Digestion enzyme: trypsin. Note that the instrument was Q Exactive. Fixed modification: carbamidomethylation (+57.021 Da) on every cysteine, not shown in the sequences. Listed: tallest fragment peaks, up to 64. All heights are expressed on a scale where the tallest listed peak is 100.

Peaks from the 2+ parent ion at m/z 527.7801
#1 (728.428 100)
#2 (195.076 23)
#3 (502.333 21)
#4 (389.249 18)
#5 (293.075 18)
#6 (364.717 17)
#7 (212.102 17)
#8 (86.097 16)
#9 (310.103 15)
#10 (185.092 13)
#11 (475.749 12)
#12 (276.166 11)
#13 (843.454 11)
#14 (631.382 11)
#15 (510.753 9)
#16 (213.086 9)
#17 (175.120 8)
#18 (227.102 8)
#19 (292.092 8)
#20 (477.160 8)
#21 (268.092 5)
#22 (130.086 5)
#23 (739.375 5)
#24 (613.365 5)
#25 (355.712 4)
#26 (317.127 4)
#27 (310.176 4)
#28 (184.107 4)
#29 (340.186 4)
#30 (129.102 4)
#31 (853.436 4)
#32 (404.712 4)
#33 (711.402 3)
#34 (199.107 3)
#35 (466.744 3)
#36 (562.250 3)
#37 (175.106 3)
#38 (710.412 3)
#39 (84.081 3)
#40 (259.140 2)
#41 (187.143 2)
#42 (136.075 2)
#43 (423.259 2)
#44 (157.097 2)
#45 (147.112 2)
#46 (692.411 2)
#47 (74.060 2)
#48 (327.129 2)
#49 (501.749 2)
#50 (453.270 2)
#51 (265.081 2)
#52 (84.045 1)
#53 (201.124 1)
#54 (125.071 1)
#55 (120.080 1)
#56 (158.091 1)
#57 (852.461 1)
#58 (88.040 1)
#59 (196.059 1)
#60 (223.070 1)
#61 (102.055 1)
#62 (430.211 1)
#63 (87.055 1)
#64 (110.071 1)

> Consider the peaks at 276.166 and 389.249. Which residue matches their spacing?
Between the peaks lies a gap of 113.083, matching leucine or isoleucine (L/I), for which the residue mass is 113.084.

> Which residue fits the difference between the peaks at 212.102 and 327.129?
The difference is 115.027, which corresponds to aspartate (D), residue mass 115.027.

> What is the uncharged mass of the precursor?
1053.546 Da, from (m/z − 1.00728) × 2.

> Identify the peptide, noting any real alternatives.
NPDPELLTR
Probability: 99%

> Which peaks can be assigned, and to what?
immonium T 74.060
immonium E-H2O 84.045
immonium L/I 86.097
a1 87.055
immonium D 88.040
immonium E 102.055
y1-NH3 158.091
y1 175.120
a2 184.107
int PD-CO 185.092
b2-NH3 195.076
int PE-CO 199.107
b2 212.102
int PD 213.086
int PE 227.102
y2-NH3 259.140
y2 276.166
b3-NH3 310.103
b3 327.129
int PEL 340.186
y6-H2O++ 355.712
y6++ 364.717
y3 389.249
int PELL 453.270
y4 502.333
y5-H2O 613.365
y6-H2O 710.412
y6-NH3 711.402
y6 728.428
y7 843.454

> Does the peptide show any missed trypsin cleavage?
Zero.